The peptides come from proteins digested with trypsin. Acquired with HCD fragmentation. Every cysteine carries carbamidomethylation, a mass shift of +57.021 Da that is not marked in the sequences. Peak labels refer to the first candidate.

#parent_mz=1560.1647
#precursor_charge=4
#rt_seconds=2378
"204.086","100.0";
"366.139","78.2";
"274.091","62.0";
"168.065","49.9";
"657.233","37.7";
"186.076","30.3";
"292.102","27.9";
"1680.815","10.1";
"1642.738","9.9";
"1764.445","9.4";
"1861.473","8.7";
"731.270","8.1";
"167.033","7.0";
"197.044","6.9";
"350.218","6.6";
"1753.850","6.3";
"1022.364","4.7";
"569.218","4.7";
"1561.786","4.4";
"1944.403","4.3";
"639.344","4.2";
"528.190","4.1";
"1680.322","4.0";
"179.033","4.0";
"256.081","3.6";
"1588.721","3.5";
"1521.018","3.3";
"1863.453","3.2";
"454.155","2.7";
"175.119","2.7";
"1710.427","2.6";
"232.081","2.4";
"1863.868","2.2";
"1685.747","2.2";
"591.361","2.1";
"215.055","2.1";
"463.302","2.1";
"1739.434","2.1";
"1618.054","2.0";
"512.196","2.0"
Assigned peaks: none
Call: no reliable match
Measured neutral mass: 6236.630 Da